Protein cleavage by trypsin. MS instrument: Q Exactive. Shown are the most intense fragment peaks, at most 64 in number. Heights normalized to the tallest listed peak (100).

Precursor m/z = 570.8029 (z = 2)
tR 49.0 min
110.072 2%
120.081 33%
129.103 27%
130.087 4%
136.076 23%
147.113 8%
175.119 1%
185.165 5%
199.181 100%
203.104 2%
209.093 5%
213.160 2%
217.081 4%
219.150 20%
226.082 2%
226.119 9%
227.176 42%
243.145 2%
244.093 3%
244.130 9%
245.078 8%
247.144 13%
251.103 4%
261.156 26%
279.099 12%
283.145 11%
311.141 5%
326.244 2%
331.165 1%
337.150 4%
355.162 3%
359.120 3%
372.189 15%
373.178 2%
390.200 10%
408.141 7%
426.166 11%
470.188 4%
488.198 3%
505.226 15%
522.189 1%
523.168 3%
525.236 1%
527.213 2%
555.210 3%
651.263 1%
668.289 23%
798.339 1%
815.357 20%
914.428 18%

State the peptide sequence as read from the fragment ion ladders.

The precursor m/z of 570.8029 at charge 2+ translates to a neutral mass of 1139.591 Da.

y series, read from the C-terminus, beginning at water plus a proton (19.018):
y1 147.113: +128.095 = K
y2 261.156: +114.043 = N
y3 390.200: +129.044 = E
y4 505.226: +115.026 = D
y5 668.289: +163.063 = Y
y6 815.357: +147.068 = F
y7 914.428: +99.071 = V
Remainder from the last y ion to MH+: 226.17 = possibly L/I + L/I

b series, N-terminal residue first, counted from a proton (1.007):
b2 227.176: +226.169 = possibly L/I + L/I
b3 326.244: +99.068 = V

Putting the steps together: [gap 226.169]VFYDENK. This is not a full sequence.

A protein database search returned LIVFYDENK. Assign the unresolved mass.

226.169 = LI (calculated 226.168)
Total: 1139.586 Da calculated, 1139.591 Da from the precursor.

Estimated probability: 99%
Ions assigned: a2 (199.18) | b2 (227.18) | immonium F (120.08) | y1-H2O (129.10) | y2 (261.16) | y5 (668.29) | immonium Y (136.08) | internal-VF-CO (219.15) | y6 (815.36) | y7 (914.43) | y4 (505.23) | y3-H2O (372.19) | internal-VF (247.14) | internal-YD (279.10) | internal-FYD (426.17) | internal-FY-CO (283.15) | y3 (390.20) | y2-NH3 (244.13) | y1 (147.11) | internal-DE (245.08) | internal-YDE (408.14) | internal-FY (311.14) | internal-IV-CO (185.17) | internal-YD-CO (251.10) | y1-NH3 (130.09) | internal-DE-CO (217.08) | internal-DEN (359.12) | y4-NH3 (488.20) | internal-EN (244.09) | internal-FYDE (555.21) | y2-H2O (243.15) | b3 (326.24) | internal-IV (213.16) | internal-EN-H2O (226.08) | y5-NH3 (651.26) | internal-VFYD (525.24) | y6-NH3 (798.34)